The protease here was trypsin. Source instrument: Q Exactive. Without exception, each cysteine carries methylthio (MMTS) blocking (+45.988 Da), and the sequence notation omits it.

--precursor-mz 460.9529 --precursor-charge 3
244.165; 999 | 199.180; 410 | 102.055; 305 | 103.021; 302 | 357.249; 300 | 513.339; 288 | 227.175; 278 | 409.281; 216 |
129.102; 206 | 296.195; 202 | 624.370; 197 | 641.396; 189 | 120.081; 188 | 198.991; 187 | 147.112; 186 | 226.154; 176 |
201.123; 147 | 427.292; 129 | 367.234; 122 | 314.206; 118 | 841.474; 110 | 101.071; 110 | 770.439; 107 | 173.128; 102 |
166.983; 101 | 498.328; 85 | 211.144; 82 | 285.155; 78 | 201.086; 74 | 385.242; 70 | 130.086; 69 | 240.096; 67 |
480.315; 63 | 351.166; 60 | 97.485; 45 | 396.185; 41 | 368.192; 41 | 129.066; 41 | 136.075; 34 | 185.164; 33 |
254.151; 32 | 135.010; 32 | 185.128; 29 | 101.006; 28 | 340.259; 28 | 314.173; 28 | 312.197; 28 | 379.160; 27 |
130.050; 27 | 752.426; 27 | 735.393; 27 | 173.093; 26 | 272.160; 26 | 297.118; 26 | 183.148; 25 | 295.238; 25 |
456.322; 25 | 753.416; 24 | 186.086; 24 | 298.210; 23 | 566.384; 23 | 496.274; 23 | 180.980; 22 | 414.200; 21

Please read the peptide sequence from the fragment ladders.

Taking the precursor at m/z 460.9529 with its charge of 3+, we get a neutral mass of 1379.837 Da.

y series, read from the C-terminus, starting from water plus a proton (19.018):
y1 147.112: +128.094 = K
y2 244.165: +97.053 = P
y3 357.249: +113.084 = L/I
y(n) 513.339: +156.090 = a gap consistent with R, or G + V
y(n) 641.396: +128.057 = Q
y(n) 770.439: +129.043 = E
y(n) 841.474: +71.035 = A
Going from the last y ion to the whole peptide (MH+): 539.37 = a gap, not read here

b-ion series, N-terminus onward, starting at 1.007 (a proton):
b2 227.175: +226.168 = a mass that would fit L/I + L/I
b3 340.259: +113.084 = L/I
b4 427.292: +87.033 = S

Joining the ladders at b 427.292 and y 841.474: 113.09 = L/I

From these steps alone: [226.168]LSLAEQ[156.090]LPK. L stands for leucine or isoleucine, which have the same mass.

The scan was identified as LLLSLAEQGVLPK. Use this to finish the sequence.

LL weighs 226.168, for the gap of 226.168.
GV weighs 156.090, for the gap of 156.090.
Peptide mass: 1379.839 Da (calculated).

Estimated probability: 99%
Fragment annotation: {"Imm-Q": 101.071, "Imm-E": 102.055, "y1-H2O": 129.102, "y1-NH3": 130.086, "y1": 147.112, "int(AE-CO)": 173.093, "int(LS-CO)": 173.128, "int(LP-CO)": 183.148, "int(LA)": 185.128, "int(QG)": 186.086, "a2": 199.180, "int(AE)": 201.086, "int(LS)": 201.123, "int(LP)": 211.144, "y2-H2O": 226.154, "b2": 227.175, "y2": 244.165, "int(SLA-H2O)": 254.151, "int(SLA)": 272.160, "int(QGV)": 285.155, "int(LLS-H2O)": 296.195, "int(LAE)": 314.173, "int(LLS)": 314.206, "b3": 340.259, "y3": 357.249, "int(GVLP)": 367.234, "int(LSLA)": 385.242, "b4-H2O": 409.281, "int(EQGV)": 414.200, "b4": 427.292, "y5": 513.339, "y6-NH3": 624.370, "y6": 641.396, "y7-H2O": 752.426, "y7-NH3": 753.416, "y7": 770.439, "y8": 841.474}